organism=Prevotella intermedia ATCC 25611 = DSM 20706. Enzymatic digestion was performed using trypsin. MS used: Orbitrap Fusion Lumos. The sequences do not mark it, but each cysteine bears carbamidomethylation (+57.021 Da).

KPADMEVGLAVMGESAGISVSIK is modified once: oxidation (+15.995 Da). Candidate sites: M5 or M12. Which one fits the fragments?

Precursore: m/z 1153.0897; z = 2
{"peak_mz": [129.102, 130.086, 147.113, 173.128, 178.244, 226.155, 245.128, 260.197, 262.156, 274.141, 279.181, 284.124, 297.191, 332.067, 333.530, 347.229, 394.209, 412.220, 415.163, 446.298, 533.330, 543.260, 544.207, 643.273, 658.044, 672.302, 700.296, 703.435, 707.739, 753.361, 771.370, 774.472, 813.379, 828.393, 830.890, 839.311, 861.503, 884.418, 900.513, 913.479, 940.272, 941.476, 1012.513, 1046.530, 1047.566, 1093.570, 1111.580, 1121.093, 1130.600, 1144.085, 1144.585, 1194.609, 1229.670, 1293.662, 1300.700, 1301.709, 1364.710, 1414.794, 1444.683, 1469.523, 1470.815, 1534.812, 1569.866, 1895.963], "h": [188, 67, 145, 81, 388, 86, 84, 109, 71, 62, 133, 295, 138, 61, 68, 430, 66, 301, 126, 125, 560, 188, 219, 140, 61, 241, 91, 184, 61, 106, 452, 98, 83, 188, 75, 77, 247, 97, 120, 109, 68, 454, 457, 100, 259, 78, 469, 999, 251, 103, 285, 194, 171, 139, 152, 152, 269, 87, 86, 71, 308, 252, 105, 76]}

The site turns out to be M12: KPADMEVGLAVM[+15.9949]GESAGISVSIK. Compatible with b9+ at 941.476, b10+ at 1012.513 and b11+ at 1111.580: M12. Not compatible: M5.

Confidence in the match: 0.99
Assigned peaks: {"129.102": "y1-H2O+", "130.086": "y1-NH3+", "147.113": "y1+", "226.155": "b2+", "260.197": "y2+", "274.141": "int. SVS", "279.181": "b3-H2O+", "284.124": "int. PAD", "297.191": "b3+", "347.229": "y3+", "394.209": "b4-H2O+", "412.220": "b4+", "415.163": "int. PADM", "446.298": "y4+", "533.330": "y5+", "543.260": "b5+", "544.207": "int. PADME", "643.273": "int. PADMEV", "672.302": "b6+", "703.435": "y7+", "753.361": "b7-H2O+", "771.370": "b7+", "774.472": "y8+", "828.393": "b8+", "861.503": "y9+", "913.479": "a9+", "941.476": "b9+", "1012.513": "b10+", "1047.566": "y11+", "1093.570": "b11-H2O+", "1111.580": "b11+", "1121.093": "precursor-CH4SO++", "1130.600": "y12-CH4SO+", "1144.085": "precursor-H2O++", "1144.585": "precursor-NH3++", "1194.609": "y12+", "1229.670": "y13-CH4SO+", "1293.662": "y13+", "1364.710": "y14+", "1444.683": "b14+", "1470.815": "y16-CH4SO+", "1534.812": "y16+"}